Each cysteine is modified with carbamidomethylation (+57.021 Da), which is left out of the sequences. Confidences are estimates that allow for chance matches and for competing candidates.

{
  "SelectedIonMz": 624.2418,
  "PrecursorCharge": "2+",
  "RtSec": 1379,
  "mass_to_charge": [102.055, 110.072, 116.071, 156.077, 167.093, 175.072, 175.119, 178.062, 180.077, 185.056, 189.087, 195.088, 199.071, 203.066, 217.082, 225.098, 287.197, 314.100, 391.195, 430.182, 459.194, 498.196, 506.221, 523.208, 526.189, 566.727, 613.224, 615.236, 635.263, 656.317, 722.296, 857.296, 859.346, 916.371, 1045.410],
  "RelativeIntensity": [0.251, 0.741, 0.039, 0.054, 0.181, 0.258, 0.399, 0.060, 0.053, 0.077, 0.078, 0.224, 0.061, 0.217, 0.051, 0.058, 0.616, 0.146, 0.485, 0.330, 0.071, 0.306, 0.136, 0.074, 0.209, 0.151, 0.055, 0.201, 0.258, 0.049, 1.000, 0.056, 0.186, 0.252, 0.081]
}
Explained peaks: y1 +R = 175.119, y3 +SE = 391.195, y4 +D = 506.221, y5 +E = 635.263, y6 +S = 722.296, y7 +H = 859.346, y7²⁺ = 430.182, y8 +G = 916.371, y9 +E = 1045.410, y9²⁺ = 523.208, y10²⁺ +S = 566.727, b2 +DS = 203.066, b5 +EGH = 526.189, b6 +S = 613.224, b8 +ED = 857.296, b2-H2O = 185.056, b3-H2O = 314.100, a2 = 175.072, a5 = 498.196, precursor-H2O²⁺ = 615.236, int GH-CO = 167.093, int SE-CO = 189.087, int GH = 195.088, int SE-H2O = 199.071, int SE = 217.082, int HS = 225.098, immonium E = 102.055, immonium H = 110.072
Best candidate: DSEGHSEDSER - confident
Share of listed intensity explained: 87%
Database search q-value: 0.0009
From protein: Filaggrin (FLG, P20930)
Protein's organism: Homo sapiens
Order not fixed by the main ion series: S9-E10

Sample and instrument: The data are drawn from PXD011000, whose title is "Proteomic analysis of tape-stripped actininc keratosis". The sample analysed here came from Homo sapiens. Sample conditions: material: skin stratum corneum (tape strip); clinical group: normal skin. Protease: trypsin. Fragmentation was carried out by HCD, with Q Exactive as the instrument.